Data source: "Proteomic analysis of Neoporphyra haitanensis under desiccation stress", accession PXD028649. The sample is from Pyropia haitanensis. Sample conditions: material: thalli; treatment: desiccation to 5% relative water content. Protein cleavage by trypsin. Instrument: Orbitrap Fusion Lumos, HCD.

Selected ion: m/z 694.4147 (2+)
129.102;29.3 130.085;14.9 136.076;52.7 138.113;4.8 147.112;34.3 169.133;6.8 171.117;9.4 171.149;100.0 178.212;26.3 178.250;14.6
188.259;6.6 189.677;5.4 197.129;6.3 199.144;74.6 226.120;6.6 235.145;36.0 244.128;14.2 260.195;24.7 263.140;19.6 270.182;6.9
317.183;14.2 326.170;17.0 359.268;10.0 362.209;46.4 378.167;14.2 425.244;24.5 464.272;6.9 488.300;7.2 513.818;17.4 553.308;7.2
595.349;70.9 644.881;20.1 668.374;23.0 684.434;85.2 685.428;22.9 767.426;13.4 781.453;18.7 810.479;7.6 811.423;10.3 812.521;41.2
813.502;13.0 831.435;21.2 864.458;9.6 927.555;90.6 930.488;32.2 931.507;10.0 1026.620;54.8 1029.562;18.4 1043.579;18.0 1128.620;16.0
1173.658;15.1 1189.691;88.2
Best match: VVYVDKPVEVIK (confidence 0.99)
Modifications: none
Calculated monoisotopic mass: 1386.8123 Da
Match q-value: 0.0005
From protein: Uncharacterized protein (I4F81_002568, A0ACC3BQH6)
Position in protein: 577-588
Measured neutral mass: 1386.815 Da
Order taken from the database: P7-V8
Matched peaks: 147.112 = y_1, 260.195 = y_2, 359.268 = y_3, 488.300 = y_4, 684.434 = y_6, 812.521 = y_7, 927.555 = y_8, 464.272 = y_8²⁺, 1026.620 = y_9, 513.818 = y_9²⁺, 1189.691 = y_10, 595.349 = y_10²⁺, 644.881 = y_11²⁺, 199.144 = b_2, 362.209 = b_3, 1029.562 = b_9, 1128.620 = b_10, 129.102 = y_1-H2O, 130.085 = y_1-NH3, 171.149 = a_2, 169.133 = internal PV-CO, 197.129 = internal PV, 235.145 = internal VY-CO, 244.128 = internal DK, 263.140 = internal VY, 326.170 = internal PVE, 378.167 = internal YVD, 136.076 = imm Y